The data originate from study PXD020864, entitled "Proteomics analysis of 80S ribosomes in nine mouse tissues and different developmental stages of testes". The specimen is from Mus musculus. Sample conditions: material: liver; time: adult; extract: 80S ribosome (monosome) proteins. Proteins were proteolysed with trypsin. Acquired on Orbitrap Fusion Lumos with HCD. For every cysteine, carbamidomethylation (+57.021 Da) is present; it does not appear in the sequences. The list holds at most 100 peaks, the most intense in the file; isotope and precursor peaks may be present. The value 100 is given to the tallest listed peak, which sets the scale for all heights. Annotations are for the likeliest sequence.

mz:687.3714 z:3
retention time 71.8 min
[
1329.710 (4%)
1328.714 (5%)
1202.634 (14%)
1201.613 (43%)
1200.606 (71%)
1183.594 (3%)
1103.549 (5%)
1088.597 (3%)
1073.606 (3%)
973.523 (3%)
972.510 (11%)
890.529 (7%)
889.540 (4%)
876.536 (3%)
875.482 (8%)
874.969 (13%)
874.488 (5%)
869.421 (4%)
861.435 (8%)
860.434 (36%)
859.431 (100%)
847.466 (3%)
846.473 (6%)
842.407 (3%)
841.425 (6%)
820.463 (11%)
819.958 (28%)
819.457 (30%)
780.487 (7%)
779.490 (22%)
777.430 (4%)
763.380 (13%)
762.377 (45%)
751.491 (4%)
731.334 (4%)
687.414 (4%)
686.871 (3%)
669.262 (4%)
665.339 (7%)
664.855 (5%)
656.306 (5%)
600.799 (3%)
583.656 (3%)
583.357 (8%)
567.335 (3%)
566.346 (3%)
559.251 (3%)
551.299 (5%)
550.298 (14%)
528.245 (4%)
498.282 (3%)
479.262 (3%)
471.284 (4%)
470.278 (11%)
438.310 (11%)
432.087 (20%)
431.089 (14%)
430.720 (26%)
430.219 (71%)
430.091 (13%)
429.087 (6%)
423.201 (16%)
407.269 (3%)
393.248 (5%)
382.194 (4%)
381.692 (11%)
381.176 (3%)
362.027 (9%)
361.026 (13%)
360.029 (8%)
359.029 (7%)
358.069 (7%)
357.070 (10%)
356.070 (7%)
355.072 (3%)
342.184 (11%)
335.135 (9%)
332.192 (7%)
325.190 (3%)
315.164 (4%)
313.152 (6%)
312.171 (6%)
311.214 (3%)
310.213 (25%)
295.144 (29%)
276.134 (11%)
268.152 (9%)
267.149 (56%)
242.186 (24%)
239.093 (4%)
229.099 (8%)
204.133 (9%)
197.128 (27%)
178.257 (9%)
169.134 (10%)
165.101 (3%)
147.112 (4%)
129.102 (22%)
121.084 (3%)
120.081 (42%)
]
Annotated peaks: 120.081 [F immonium], 121.084 [F immonium iso1], 129.102 [y1-H2O], 147.112 [y1], 169.134 [int(PV-CO)], 197.128 [int(PV)], 204.133 [y2], 229.099 [int(PM)], 242.186 [int(LK)], 267.149 [a2], 268.152 [a2 iso1], 276.134 [int(FQ)], 295.144 [b2], 310.213 [int(PVL)], 311.214 [int(PVL) iso1], 315.164 [y3-NH3], 332.192 [y3], 342.184 [int(PML)], 381.176 [int(PPDA)], 381.692 [y7 2+], 382.194 [y7 2+ iso1], 423.201 [b3], 430.219 [y8 2+], 430.720 [y8 2+ iso1], 438.310 [int(PVLK)], 470.278 [b8-H2O 2+], 479.262 [y4], 528.245 [int(PPDAF)], 550.298 [y5], 551.299 [y5 iso1], 559.251 [int(PDAFQ)], 600.799 [y11 2+], 656.306 [int(PPDAFQ)], 664.855 [y12 2+], 762.377 [y7], 763.380 [y7 iso1], 819.457 [y15 2+], 819.958 [y15 2+ iso1], 820.463 [y15 2+ iso2], 841.425 [y8-H2O], 842.407 [y8-NH3], 859.431 [y8], 860.434 [y8 iso1], 861.435 [y8 iso2], 874.488 [y16-H2O 2+], 874.969 [y16-NH3 2+], 972.510 [y9], 1088.597 [b9], 1103.549 [y10], 1183.594 [y11-NH3], 1200.606 [y11], 1201.613 [y11 iso1], 1328.714 [y12], 1329.710 [y12 iso1]
Putative peptide: FFQPVLKPMLPPDAFQGK (99%)
Precursor mass error: -2.0 ppm | Bond coverage: 13 of 17 | Source protein: 2,4-dienoyl-CoA reductase [(3E)-enoyl-CoA-producing], mitochondrial (Decr1, Q9CQ62) | Position in protein: 43-60 | Taxon: Mus musculus | Precursor neutral mass: 2059.092 Da